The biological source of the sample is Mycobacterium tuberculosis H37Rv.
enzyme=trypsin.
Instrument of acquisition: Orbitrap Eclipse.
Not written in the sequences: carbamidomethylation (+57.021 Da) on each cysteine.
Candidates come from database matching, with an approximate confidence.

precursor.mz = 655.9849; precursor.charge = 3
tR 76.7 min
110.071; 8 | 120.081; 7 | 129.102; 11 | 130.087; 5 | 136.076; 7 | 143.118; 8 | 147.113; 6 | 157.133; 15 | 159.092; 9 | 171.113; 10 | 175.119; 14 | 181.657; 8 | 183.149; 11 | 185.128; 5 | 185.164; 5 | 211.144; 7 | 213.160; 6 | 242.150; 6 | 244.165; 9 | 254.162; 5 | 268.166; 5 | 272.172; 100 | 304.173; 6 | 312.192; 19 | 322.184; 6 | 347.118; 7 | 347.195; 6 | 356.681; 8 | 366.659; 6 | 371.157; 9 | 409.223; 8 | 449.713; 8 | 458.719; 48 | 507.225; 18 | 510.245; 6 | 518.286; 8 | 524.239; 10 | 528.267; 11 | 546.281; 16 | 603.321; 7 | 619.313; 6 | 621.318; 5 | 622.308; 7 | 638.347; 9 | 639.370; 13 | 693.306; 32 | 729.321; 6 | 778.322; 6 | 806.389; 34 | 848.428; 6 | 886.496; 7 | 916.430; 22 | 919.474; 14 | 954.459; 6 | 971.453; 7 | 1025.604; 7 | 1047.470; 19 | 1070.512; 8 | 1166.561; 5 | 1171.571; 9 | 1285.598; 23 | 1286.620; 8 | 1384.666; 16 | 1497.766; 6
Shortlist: {"ALHSHPSADMILWCAEK": 0.99}
Chemical formula: C86H132N24O25S2; Calculated mass: 1964.9237 Da; Mass error: +4.7 ppm; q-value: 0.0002; Protein: Probable N-acetyltransferase Rv2775 (Rv2775, O33317); Organism: Mycobacterium tuberculosis; Residues whose order the peaks leave open: A1-L2, H3-S4, P6-D9, A15-E16
Ions assigned: 147.113 (y1) | 347.195 (y3) | 507.225 (y4) | 693.306 (y5) | 806.389 (y6) | 919.474 (y7) | 185.128 (b2) | 409.223 (b4) | 546.281 (b5) | 916.430 (b9) | 458.719 (b9²⁺) | 1047.470 (b10) | 524.239 (b10²⁺) | 129.102 (y1-H2O) | 130.087 (y1-NH3) | 528.267 (b5-H2O) | 356.681 (b7-H2O²⁺) | 449.713 (b9-H2O²⁺) | 157.133 (a2) | 518.286 (a5) | 347.118 (WC internal) | 371.157 (PSAD internal) | 110.071 (imm(H)) | 159.092 (imm(W))